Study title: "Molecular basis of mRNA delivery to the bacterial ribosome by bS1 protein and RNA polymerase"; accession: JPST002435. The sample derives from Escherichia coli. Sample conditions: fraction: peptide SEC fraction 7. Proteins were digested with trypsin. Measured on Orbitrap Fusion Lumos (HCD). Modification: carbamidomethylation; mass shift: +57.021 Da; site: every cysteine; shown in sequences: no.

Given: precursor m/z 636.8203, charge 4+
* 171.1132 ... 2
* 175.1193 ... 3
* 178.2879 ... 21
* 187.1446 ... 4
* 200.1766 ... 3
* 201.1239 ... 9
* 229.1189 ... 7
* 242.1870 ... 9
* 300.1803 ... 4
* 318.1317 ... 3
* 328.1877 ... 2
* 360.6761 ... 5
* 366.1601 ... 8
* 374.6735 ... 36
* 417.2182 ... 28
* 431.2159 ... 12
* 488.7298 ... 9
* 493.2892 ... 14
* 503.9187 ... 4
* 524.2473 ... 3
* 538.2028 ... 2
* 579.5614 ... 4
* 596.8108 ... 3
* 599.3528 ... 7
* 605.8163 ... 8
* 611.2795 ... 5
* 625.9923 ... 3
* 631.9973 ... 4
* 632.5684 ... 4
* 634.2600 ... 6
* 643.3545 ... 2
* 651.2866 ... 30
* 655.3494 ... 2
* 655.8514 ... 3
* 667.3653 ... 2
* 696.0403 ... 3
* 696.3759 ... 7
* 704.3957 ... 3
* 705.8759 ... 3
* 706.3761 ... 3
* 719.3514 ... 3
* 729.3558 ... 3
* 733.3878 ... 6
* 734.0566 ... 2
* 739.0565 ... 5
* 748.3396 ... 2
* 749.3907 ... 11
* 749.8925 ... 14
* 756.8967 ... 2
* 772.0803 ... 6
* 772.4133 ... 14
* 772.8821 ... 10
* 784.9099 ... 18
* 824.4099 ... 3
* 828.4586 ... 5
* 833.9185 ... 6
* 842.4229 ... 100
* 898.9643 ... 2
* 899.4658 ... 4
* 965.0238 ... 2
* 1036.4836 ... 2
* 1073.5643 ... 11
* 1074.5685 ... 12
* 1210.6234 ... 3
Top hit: INHGDNPLDASTVHPE[+14.0157]AYPVVER (85%); something unlisted (15%)
Elemental formula: C111H170N32O37
Monoisotopic mass: 2543.2405 Da
Matched intensity: 64%
Backbone bonds with an ion: 11 of 22
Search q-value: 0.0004
Protein match: Protein YhgF (yhgF, P46837)
Precursor neutral mass: 2543.252 Da
Residues the ladder does not order: I1-N6, P15-Y18, P19-E22
What each peak is: y1+ +R 175.1193; y5+ 599.3528; y5++ 300.1803; y9+ 1073.5643; y10+ +H 1210.6234; y10++ 605.8163; y11++ +V 655.3494; y12++ +T 705.8759; y13++ +S 749.3907; y14++ +A 784.9099; y15++ +D 842.4229; y16++ +L 898.9643; y17+++ +P 631.9973; b6+ 651.2866; b7+ +P 748.3396; b7++ 374.6735; b8++ +L 431.2159; b9++ +D 488.7298; b10++ +A 524.2473; y10-H2O++ 596.8108; b6-NH3+ 634.2600; b7-NH3++ 366.1601; precursor-NH3++++ 632.5684; int(TV) 201.1239; int(LD) 229.1189; int(VVE) 328.1877; y11++ M+1 655.8514; y12++ M+1 706.3761; y13++ M+1 749.8925; y16++ M+1 899.4658; y9+ M+1 1074.5685